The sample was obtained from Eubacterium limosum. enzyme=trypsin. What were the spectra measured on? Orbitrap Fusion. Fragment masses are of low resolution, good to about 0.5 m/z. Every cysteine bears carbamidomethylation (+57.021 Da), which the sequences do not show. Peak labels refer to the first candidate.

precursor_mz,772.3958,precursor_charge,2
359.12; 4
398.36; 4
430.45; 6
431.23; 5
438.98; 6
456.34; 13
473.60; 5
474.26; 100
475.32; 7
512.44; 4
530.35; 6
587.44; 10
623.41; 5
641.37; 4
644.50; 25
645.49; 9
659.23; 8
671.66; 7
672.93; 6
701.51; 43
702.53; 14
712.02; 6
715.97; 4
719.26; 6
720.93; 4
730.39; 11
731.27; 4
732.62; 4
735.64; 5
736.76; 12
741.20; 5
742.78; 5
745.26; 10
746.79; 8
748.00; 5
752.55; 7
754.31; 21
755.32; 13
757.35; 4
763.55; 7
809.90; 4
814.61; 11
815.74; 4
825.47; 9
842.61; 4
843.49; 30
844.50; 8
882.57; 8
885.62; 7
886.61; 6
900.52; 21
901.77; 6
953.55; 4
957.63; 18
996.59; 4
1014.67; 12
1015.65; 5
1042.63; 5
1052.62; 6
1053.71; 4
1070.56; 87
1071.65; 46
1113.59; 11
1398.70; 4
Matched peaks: 474.26 y4 | 587.44 y5 | 644.50 y6 | 701.51 y7 | 814.61 y8 | 885.62 y9 | 1014.67 y10 | 1113.59 y11 | 671.66 y13^2+ | 530.35 b5 | 659.23 b6 | 730.39 b7 | 843.49 b8 | 900.52 b9 | 957.63 b10 | 1070.56 b11 | 456.34 y4-H2O | 996.59 y10-H2O | 512.44 b5-H2O | 641.37 b6-H2O | 825.47 b8-H2O | 882.57 b9-H2O | 1052.62 b11-H2O | 1042.63 a11 | 763.55 precursor-H2O^2+ | 475.32 y4 13C | 645.49 y6 13C | 702.53 y7 13C | 731.27 b7 13C | 815.74 y8 13C | 844.50 b8 13C | 1015.65 y10 13C | 1071.65 b11 13C
Possible sequences: {"N[Deamidated]SEVVEALGGLPTEK": 0.99}
PTMs: deamidation on N1 | Theoretical neutral mass: 1542.7777 Da | Bonds covered: 9 of 14 | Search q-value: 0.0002 | Order taken from the database: N1-S2, E3-V4, P12-K15